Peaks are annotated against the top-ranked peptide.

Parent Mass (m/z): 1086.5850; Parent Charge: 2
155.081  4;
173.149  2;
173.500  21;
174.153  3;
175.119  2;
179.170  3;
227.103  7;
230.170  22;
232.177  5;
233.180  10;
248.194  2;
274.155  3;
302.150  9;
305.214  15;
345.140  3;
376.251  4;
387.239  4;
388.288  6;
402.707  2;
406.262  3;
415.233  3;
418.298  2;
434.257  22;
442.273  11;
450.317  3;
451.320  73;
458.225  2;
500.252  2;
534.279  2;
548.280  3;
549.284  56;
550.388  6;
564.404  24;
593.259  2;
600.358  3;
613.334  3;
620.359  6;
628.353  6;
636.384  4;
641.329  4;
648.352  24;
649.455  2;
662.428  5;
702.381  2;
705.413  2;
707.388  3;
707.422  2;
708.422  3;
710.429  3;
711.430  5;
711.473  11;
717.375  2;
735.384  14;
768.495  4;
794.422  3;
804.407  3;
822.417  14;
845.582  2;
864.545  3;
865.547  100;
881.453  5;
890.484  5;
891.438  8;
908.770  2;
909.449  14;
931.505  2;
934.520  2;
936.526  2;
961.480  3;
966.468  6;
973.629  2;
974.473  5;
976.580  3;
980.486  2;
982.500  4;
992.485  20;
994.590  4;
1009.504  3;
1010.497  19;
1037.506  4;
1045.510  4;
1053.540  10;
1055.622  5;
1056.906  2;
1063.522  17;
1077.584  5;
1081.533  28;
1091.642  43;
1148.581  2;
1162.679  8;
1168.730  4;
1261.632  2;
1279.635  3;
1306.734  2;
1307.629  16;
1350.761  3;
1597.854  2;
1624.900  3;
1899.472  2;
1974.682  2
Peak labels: y(1) +K[TMTpro] at 451.320, y(2) +L at 564.404, y(3) +F at 711.473, y(4) +G at 768.495, y(5) +P at 865.547, y(6) +E at 994.590, y(7) +P at 1091.642, y(8) +A at 1162.679, y(10) +ST at 1350.761, b(1) +[TMTpro]-E at 434.257, b(2) +D at 549.284, b(3) +V at 648.352, b(4) +S at 735.384, b(5) +S at 822.417, b(6) +S at 909.449, b(7) +T at 1010.497, b(8) +A at 1081.533, b(10) +PE at 1307.629, y(6)-H2O at 976.580, b(4)-H2O at 717.375, b(5)-H2O at 804.407, b(6)-H2O at 891.438, b(7)-H2O at 992.485, b(8)-H2O at 1063.522, a(1) at 406.262, a(3) at 620.359, a(4) at 707.388, a(5) at 794.422, a(6) at 881.453, a(7) at 982.500, a(8) at 1053.540, a(10) at 1279.635, precursor-H2O++ at 1077.584, int PG at 155.081, int PE at 227.103, int PGF at 302.150, int PGFL at 415.233, int PEPGFL at 641.329, whole tag at 305.214
ID: [TMTpro]-EDVSSSTAPEPGFLK[TMTpro] [99%]
Calculated monoisotopic mass: 2171.1607 Da
Precursor error: -2.4 ppm
Explained intensity: 72%
Bonds covered: 14 of 14
Precursor neutral mass: 2171.155 Da

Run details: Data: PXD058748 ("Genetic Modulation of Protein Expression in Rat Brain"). Biological source: Rattus norvegicus. Sample conditions: material: whole brain. Protease: trypsin. Spectra from Orbitrap Fusion, fragmentation method HCD.